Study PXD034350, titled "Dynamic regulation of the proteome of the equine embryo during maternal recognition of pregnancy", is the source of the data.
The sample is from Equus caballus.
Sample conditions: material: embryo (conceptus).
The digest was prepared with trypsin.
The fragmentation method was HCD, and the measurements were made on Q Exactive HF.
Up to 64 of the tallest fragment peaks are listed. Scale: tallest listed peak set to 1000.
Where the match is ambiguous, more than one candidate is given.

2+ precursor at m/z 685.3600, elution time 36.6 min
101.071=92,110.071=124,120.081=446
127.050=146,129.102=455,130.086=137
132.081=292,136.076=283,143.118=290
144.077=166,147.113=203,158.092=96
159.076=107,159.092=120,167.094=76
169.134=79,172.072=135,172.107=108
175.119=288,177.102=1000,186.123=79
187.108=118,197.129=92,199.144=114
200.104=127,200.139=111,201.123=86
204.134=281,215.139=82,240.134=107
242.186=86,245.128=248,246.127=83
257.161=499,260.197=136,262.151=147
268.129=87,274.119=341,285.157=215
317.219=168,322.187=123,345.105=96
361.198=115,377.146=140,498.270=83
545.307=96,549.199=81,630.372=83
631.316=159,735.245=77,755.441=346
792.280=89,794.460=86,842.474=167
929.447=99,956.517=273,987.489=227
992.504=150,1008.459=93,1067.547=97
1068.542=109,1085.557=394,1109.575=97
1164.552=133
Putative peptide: (cam)-AALNALQPPDFR
Posterior probability: 0.35
Alternative assignments: VTFNNQRSYLK 0.15
The fragments do not clearly separate these candidates.
Observed mass: 1368.705 Da
Fragment assignments (first sequence):
101.071=92 [a(1)],110.071=124 [?],120.081=446 [immonium F]
127.050=146 [?],129.102=455 [?],130.086=137 [?]
132.081=292 [?],136.076=283 [?],143.118=290 [?]
144.077=166 [?],147.113=203 [?],158.092=96 [y(1)-NH3]
159.076=107 [?],159.092=120 [?],167.094=76 [?]
169.134=79 [?],172.072=135 [?],172.107=108 [a(2)]
175.119=288 [y(1)],177.102=1000 [?],186.123=79 [?]
187.108=118 [?],197.129=92 [?],199.144=114 [?]
200.104=127 [b(2)],200.139=111 [?],201.123=86 [?]
204.134=281 [?],215.139=82 [?],240.134=107 [?]
242.186=86 [?],245.128=248 [?],246.127=83 [?]
257.161=499 [?],260.197=136 [?],262.151=147 [?]
268.129=87 [?],274.119=341 [?],285.157=215 [?]
317.219=168 [?],322.187=123 [y(2)],345.105=96 [?]
361.198=115 [?],377.146=140 [?],498.270=83 [b(5)]
545.307=96 [?],549.199=81 [?],630.372=83 [?]
631.316=159 [y(5)],735.245=77 [?],755.441=346 [?]
792.280=89 [?],794.460=86 [?],842.474=167 [?]
929.447=99 [?],956.517=273 [?],987.489=227 [?]
992.504=150 [?],1008.459=93 [?],1067.547=97 [?]
1068.542=109 [?],1085.557=394 [?],1109.575=97 [?]
1164.552=133 [?]